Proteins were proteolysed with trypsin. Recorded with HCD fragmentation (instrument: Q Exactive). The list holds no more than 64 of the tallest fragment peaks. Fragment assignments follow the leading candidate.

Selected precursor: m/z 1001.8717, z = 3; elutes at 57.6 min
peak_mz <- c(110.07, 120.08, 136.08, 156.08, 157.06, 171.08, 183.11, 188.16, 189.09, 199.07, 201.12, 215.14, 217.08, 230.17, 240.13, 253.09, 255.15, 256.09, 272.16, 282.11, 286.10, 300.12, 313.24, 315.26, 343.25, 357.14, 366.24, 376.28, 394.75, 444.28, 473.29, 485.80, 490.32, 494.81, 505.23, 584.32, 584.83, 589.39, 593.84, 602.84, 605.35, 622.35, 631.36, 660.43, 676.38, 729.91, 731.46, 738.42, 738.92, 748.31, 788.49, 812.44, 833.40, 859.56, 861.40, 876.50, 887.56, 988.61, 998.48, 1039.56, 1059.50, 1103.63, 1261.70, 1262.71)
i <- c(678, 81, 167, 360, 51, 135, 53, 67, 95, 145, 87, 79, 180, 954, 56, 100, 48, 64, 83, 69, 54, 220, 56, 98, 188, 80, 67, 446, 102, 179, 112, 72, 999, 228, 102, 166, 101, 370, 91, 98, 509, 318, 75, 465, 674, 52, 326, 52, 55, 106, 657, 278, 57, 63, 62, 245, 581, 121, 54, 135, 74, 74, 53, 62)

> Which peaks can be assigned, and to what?
* 376.28 = y1 +K[TMT6plex]
* 605.35 = y3 +DN
* 676.38 = y4 +A
* 876.50 = y6 +SI
* 1039.56 = y7 +Y
* 343.25 = b1 +[TMT6plex]-I
* 490.32 = b2 +F
* 589.39 = b3 +V
* 660.43 = b4 +A
* 731.46 = b5 +A
* 788.49 = b6 +G
* 887.56 = b7 +V
* 988.61 = b8 +T
* 1103.63 = b9 +D
* 1261.70 = b11 +TG
* 473.29 = y2-NH3
* 315.26 = a1
* 859.56 = a7
* 171.08 = internal TS-H2O
* 183.11 = internal VT-H2O
* 189.09 = internal TS
* 199.07 = internal TD-H2O
* 201.12 = internal VT
* 215.14 = internal LT
* 217.08 = internal TD
* 272.16 = internal TGL
* 120.08 = imm. F
* 136.08 = imm. Y
* 230.17 = intact tag
* 1262.71 = b11 isotope

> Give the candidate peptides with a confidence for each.
[TMT6plex]-IFVAAGVTDTGLTSSSEVYSIADNK[TMT6plex]
Confidence in the match: 99%
Alternatives: none found

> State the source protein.
Kelch-like protein 40 (Klhl40, Q9D783), residues 512 to 536.

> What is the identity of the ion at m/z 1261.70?
m/z 1261.70 is assigned as b11, that is, the first 11 residues (IFVAAGVTDTG), charge 1+.